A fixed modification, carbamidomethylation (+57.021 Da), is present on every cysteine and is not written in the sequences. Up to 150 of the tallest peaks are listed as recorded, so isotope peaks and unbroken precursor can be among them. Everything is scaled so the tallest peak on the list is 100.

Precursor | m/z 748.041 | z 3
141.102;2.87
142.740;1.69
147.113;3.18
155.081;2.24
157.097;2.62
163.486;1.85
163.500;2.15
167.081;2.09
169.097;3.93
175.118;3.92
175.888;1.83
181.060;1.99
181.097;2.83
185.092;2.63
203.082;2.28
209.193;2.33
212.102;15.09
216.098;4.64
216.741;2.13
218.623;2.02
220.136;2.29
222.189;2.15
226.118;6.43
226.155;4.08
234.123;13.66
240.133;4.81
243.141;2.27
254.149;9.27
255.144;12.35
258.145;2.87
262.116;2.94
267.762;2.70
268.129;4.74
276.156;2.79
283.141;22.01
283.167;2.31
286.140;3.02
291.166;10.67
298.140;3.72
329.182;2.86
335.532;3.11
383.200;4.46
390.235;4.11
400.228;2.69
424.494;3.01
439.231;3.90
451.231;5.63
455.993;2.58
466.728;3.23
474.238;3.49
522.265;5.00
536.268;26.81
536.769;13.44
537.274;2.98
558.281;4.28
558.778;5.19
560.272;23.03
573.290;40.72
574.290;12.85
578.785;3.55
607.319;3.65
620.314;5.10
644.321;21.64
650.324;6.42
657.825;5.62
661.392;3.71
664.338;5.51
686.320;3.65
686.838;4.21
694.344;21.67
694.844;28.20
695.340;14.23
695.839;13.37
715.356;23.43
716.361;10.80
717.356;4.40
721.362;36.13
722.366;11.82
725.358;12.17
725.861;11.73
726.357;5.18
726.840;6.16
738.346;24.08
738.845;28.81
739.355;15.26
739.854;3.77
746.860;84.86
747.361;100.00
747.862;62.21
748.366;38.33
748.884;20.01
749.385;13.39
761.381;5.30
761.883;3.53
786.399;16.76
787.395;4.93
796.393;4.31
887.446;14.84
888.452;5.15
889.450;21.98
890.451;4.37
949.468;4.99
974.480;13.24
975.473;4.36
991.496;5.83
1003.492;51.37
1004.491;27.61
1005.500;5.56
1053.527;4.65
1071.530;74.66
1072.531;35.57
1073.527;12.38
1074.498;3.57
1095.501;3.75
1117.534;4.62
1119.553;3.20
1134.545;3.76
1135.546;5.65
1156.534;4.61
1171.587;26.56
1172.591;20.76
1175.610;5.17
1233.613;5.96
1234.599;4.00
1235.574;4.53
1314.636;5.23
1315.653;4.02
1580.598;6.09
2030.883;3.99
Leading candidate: GGPAPAAGAAPAGGPAPSTAAAPAEEK (0.99)
Modifications: none
Calculated monoisotopic mass: 2241.1026 Da
Backbone bonds with an ion: 17 of 26
Source protein: Large ribosomal subunit protein P1 (RPLP1, P05386)
Protein positions: 66-92
Taxon: Homo sapiens
Order not shown by the fragments: G1-P3, P5-A6, G8-A9, P11-A12, P15-A16, P23-E25
Fragment matches: 1071.530 y11, 1003.492 b14, 573.290 y5, 721.362 b10, 1072.531 y11 M+1, 1004.491 b14 M+1, 536.268 y11++, 1171.587 b16, 715.356 y7, 283.141 b4, 889.450 b12, 644.321 y6, 1172.591 b16 M+1, 786.399 y8, 212.102 b3, 887.446 y9, 536.769 y11++ M+1, 974.480 y10, 574.290 y5 M+1, 1073.527 y11 M+2, 255.144 a4, 722.366 b10 M+1, 716.361 y7 M+1, 226.118 int GPA, 650.324 b9, 451.231 b6, 1005.500 b14 M+2, 761.381 y17++, 888.452 y9 M+1, 620.314 y13++, 522.265 b7, 787.395 y8 M+1, 240.133 int APA, 268.129 int PST-H2O, 1053.527 y11-H2O, 890.451 b12 M+1, 169.097 int PA, 439.231 int PAAGAA, 298.140 int PAE, 761.883 y17++ M+1, 147.113 y1, 286.140 int PST, 537.274 y11++ M+2, 258.145 y2-H2O, 141.102 int PA-CO, 276.156 y2, 185.092 int PS, 157.097 int PS-CO, 155.081 int GP, 167.081 int PS-H2O

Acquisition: Derived from Homo sapiens. Conditions of this sample: strain: NB4; material: cells; medium: RPMI-1640; method: label-free nanoLC-MS/MS, Q Exactive, Top10 HCD. Ion dissociation was performed by HCD.